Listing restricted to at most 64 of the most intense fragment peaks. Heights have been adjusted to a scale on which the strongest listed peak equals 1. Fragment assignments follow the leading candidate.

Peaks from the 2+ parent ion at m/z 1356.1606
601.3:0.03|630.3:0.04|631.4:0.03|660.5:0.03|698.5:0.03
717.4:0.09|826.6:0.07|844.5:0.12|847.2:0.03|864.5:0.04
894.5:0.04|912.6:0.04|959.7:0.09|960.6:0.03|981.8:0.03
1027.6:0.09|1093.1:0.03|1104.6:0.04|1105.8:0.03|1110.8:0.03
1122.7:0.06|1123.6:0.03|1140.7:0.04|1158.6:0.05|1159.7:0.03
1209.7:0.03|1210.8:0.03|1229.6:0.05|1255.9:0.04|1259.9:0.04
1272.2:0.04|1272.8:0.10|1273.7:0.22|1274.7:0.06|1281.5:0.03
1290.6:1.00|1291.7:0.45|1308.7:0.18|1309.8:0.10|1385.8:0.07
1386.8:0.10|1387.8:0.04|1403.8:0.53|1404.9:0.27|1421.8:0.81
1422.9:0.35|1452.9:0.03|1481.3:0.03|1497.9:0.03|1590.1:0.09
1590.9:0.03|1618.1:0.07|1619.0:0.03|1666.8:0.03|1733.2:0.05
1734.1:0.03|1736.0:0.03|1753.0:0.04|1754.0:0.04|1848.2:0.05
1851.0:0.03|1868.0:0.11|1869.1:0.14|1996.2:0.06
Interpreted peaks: 660.5 y6, 717.4 y7, 864.5 y8, 1290.6 y12, 1403.8 y13, 1753.0 y16, 1868.0 y17, 630.3 b6, 844.5 b8, 959.7 b9, 1122.7 b10, 1209.7 b11, 1308.7 b12, 1421.8 b13, 1618.1 b15, 1272.8 y12-H2O, 1273.7 y12-NH3, 1385.8 y13-H2O, 1386.8 y13-NH3, 1736.0 y16-NH3, 1851.0 y17-NH3, 826.6 b8-H2O, 1104.6 b10-H2O, 1105.8 b10-NH3, 1590.1 a15 or y15, 960.6 b9 M+1, 1123.6 b10 M+1, 1274.7 y12-NH3 M+1, 1291.7 y12 M+1, 1309.8 b12 M+1, 1387.8 y13-NH3 M+1, 1422.9 b13 M+1, 1619.0 b15 M+1, 1754.0 y16 M+1, 1869.1 y17 M+1
Best hit: ATKDTLTIDYSVLPVDDFGPLADMN
Assignment confidence: almost certain, 99%
Also possible: -
Chemical formula: C120H187N27O42S; Error: +0.7 ppm; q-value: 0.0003; Protein: Putative nickel-responsive regulator (nikR, A0A558G1C1); Species: Haloferax volcanii; Observed mass: 2710.307 Da; Order not shown by the fragments: A1-L6, T7-I8, P14-V15, P20-N25

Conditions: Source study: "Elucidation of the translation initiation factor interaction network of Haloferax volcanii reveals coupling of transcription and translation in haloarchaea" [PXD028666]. The sample derives from Haloferax volcanii. Experimental condition: material: cytoplasmic extract, nickel affinity eluate; extract: His6-tag co-affinity isolation, tryptic digest. Protease for the digest: trypsin. Setup: LTQ Orbitrap Velos, CID. Fragment tolerance: 0.5 m/z.